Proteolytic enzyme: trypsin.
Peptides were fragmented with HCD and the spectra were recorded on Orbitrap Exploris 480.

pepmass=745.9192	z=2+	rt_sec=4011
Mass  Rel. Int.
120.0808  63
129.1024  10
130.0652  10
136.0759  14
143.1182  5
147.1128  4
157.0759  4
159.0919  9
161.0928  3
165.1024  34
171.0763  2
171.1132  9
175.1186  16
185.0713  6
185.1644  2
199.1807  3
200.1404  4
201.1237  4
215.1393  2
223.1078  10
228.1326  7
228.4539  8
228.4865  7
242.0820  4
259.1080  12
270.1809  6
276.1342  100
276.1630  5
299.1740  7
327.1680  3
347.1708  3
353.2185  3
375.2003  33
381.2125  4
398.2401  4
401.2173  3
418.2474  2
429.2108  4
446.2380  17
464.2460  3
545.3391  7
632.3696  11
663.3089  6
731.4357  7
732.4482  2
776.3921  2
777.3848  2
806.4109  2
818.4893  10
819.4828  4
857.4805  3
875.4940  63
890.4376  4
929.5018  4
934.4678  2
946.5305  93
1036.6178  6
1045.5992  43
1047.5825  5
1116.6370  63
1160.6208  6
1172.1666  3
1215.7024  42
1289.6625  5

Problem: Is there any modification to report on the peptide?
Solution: None.

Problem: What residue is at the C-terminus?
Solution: R, that is, arginine.

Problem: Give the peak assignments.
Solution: y1 +R at 175.12 | y2 +T at 276.16 | y5 +GLV at 545.34 | y6 +S at 632.37 | y7 +V at 731.44 | y9 +GS at 875.49 | y10 +A at 946.53 | y11 +V at 1045.60 | y12 +A at 1116.64 | y13 +V at 1215.70 | b2 +FQ at 276.13 | b3 +V at 375.20 | b4 +A at 446.24 | y9-H2O at 857.48 | y10-NH3 at 929.50 | b2-NH3 at 259.11 | b4-NH3 at 429.21 | a4 at 418.25 | internal VA-CO at 143.12 | internal VA at 171.11 | internal QV-CO at 200.14 | internal VT at 201.12 | internal QV at 228.13 | internal VAV at 270.18 | internal QVAV at 398.24 | Imm-F at 120.08

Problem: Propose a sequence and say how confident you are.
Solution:
- FQVAVAGSVSGLVTR (very high, 99%)

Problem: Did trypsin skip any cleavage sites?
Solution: The peptide contains none.

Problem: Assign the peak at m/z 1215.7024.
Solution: The ion y13 gives the peak at m/z 1215.7024; it corresponds to the last 13 residues (VAVAGSVSGLVTR), charge 1+.

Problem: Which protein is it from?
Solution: Mitochondrial thiamine pyrophosphate carrier (SLC25A19, Q9HC21), residues 16 to 30.